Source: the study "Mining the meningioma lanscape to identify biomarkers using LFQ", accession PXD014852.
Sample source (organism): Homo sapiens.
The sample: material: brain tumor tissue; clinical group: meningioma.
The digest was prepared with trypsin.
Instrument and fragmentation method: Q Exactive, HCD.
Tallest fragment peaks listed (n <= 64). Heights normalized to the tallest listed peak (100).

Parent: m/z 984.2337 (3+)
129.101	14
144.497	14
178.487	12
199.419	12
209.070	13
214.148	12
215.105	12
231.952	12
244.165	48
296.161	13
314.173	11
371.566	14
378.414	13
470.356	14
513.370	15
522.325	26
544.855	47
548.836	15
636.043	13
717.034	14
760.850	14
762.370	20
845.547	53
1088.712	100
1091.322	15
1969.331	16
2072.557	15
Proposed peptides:
- VDVMAANGVIHMLDGILLPPTILPILPK 60%
Precursor neutral mass: 2949.679 Da
Marked peaks:
129.101 → y1-H2O
215.105 → b2
244.165 → y2
296.161 → b3-H2O
314.173 → b3
544.855 → y10^2
762.370 → b15^2
1088.712 → y10